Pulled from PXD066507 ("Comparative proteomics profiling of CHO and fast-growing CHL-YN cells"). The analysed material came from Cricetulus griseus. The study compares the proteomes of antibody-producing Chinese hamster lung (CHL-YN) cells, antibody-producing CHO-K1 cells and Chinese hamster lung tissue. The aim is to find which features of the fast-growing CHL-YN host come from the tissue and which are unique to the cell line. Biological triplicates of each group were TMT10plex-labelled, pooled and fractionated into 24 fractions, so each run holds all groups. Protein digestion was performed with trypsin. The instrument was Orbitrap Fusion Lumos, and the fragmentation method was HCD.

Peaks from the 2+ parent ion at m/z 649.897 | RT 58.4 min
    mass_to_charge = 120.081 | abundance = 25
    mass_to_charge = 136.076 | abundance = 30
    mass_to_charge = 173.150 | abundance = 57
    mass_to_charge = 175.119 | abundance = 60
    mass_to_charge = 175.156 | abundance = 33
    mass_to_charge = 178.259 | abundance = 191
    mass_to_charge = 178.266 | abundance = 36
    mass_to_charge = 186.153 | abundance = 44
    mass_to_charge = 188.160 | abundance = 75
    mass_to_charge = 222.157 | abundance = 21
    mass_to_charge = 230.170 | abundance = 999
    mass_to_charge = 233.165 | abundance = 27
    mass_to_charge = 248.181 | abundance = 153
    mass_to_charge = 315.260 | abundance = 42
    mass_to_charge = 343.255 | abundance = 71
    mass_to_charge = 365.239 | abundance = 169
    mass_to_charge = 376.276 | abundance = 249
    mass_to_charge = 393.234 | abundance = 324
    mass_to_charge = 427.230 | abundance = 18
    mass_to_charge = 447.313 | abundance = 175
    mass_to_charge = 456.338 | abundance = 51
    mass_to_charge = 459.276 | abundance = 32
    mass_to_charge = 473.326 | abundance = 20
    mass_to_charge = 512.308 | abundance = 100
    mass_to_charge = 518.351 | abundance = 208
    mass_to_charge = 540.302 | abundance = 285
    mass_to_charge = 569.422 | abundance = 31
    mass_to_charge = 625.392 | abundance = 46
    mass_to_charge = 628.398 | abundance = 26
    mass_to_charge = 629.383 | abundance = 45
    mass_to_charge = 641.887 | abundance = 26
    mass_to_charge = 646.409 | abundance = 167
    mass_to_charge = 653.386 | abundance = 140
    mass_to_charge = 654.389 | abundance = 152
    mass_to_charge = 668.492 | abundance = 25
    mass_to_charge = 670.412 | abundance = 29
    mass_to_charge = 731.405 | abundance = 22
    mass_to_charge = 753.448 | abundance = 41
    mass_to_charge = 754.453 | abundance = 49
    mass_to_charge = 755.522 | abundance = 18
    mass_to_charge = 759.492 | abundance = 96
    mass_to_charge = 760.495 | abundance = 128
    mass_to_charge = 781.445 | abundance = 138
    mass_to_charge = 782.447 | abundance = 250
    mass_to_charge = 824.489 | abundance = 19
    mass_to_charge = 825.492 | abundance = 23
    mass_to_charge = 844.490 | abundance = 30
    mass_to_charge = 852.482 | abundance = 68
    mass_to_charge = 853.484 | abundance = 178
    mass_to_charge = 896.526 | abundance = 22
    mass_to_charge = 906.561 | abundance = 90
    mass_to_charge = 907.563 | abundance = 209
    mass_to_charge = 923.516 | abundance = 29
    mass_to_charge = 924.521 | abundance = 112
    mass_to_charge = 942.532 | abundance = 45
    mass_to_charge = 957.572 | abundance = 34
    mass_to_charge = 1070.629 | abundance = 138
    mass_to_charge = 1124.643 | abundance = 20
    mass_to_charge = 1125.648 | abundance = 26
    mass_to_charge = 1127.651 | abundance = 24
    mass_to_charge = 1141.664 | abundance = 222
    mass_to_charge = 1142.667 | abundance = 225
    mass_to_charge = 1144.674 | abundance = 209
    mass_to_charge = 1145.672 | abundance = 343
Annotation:
376.276,y1 +K[TMT6plex]
447.313,y2 +A
518.351,y3 +A
646.409,y4 +Q
759.492,y5 +L
906.561,y6 +F
393.234,b1 +[TMT6plex]-Y
540.302,b2 +F
653.386,b3 +L
781.445,b4 +Q
852.482,b5 +A
923.516,b6 +A
628.398,y4-H2O
629.383,y4-NH3
365.239,a1
512.308,a2
625.392,a3
753.448,a4
824.489,a5
120.081,Imm-F
136.076,Imm-Y
230.170,tag ion
Candidate: [TMT6plex]-YFLQAAK[TMT6plex], probability 99%
Modifications: a TMT 6/10/11-plex tag on the N-terminus and a TMT 6/10/11-plex tag on K7 | Elemental formula: C57[13C]8H101N11[15N]2O14 | Theoretical neutral mass: 1297.7800 Da | Intensity explained: 50% | Bond coverage: 6 of 6 | From protein: Xaa-Pro aminopeptidase 1 (Xpnpep1, A0A8C2MYB7) | Position in protein: 126-132 | Measured neutral mass: 1297.779 Da | Order taken from the database: none